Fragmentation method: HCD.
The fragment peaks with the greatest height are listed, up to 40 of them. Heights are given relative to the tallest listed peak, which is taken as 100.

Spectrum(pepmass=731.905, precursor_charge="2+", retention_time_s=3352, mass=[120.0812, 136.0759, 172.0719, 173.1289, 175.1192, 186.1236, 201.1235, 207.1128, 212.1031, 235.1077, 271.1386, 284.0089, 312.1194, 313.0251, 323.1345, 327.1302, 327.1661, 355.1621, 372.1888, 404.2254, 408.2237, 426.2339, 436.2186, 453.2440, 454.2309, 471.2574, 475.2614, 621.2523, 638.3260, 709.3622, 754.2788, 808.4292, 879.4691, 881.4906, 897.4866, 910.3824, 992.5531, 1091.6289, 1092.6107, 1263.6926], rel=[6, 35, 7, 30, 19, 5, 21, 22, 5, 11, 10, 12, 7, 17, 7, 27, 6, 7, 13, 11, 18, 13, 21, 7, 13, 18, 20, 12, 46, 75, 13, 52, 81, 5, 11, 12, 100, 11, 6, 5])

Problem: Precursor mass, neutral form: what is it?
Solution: 1461.795 Da, found by subtracting 1.00728 from the m/z and multiplying the difference by 2.

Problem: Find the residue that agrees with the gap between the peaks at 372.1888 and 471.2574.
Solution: The difference is 99.0686, which corresponds to valine (V), residue mass 99.0684.

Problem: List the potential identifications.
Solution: SLGNVLAVAYATQR
Assignment confidence: near certain
Competing matches: none close

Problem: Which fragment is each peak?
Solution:
136.08 imm. Y
172.07 internal GN
173.13 a2
175.12 y1
201.12 b2
207.11 internal AY-CO
235.11 internal AY
271.14 internal GNV
355.16 b4-NH3
372.19 b4
404.23 y3
453.24 b5-H2O
454.23 b5-NH3
471.26 b5
475.26 y4
638.33 y5
709.36 y6
808.43 y7
879.47 y8
992.55 y9
1091.63 y10